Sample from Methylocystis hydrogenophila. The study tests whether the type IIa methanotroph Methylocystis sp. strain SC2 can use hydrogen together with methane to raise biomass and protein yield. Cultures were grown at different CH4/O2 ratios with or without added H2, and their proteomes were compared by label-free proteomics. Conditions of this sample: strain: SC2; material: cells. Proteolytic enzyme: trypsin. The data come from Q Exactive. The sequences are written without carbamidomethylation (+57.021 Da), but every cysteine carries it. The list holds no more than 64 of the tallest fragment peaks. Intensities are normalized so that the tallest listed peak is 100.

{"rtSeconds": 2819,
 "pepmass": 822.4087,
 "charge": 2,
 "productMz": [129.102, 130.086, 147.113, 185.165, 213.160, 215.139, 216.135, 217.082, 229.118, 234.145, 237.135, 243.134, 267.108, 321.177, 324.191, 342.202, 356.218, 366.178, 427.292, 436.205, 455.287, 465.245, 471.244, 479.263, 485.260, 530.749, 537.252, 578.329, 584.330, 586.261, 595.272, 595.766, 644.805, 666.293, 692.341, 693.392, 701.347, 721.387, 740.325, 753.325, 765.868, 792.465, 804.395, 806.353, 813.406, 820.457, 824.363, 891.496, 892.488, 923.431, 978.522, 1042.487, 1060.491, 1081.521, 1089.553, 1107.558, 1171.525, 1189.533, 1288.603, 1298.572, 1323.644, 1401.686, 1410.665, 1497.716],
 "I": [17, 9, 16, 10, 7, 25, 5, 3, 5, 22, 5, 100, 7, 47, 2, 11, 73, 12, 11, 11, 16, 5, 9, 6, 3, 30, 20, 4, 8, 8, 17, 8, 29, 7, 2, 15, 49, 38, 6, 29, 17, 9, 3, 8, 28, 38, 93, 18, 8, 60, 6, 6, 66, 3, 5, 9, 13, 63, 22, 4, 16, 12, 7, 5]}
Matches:
#1 LELVEHVASETDSSK (0.99)
Mods: none | Formula: C69H114N18O28 | Cleavages seen: 14 of 14 | Protein match: HU family DNA-binding protein (EHO51_09865, A0A3G8M744) | Protein positions: 4-18 | Measured neutral mass: 1642.803 Da | Residues whose order the peaks leave open: none
Fragment assignments: [(147.113, "y1 +K"), (234.145, "y2 +S"), (321.177, "y3 +S"), (436.205, "y4 +D"), (537.252, "y5 +T"), (666.293, "y6 +E"), (753.325, "y7 +S"), (824.363, "y8 +A"), (923.431, "y9 +V"), (1060.491, "y10 +H"), (530.749, "y10^2"), (1189.533, "y11 +E"), (595.272, "y11^2"), (1288.603, "y12 +V"), (644.805, "y12^2"), (1401.686, "y13 +L"), (701.347, "y13^2"), (765.868, "y14^2 +E"), (243.134, "b2 +LE"), (356.218, "b3 +L"), (455.287, "b4 +V"), (584.330, "b5 +E"), (721.387, "b6 +H"), (820.457, "b7 +V"), (891.496, "b8 +A"), (978.522, "b9 +S"), (1107.558, "b10 +E"), (1323.644, "b12 +TD"), (1410.665, "b13 +S"), (1497.716, "b14 +S"), (129.102, "y1-H2O"), (130.086, "y1-NH3"), (216.135, "y2-H2O"), (806.353, "y8-H2O"), (1042.487, "y10-H2O"), (1171.525, "y11-H2O"), (586.261, "y11-H2O^2"), (692.341, "y13-H2O^2"), (1089.553, "b10-H2O"), (215.139, "a2"), (427.292, "a4"), (693.392, "a6"), (792.465, "a7"), (813.406, "parent-H2O^2"), (185.165, "internal LV-CO"), (213.160, "internal LV"), (217.082, "internal SE"), (229.118, "internal VE"), (237.135, "internal HV"), (267.108, "internal EH"), (324.191, "internal ELV-H2O"), (342.202, "internal ELV"), (366.178, "internal VEH"), (465.245, "internal VEHV"), (471.244, "internal ELVE"), (479.263, "internal LVEH")]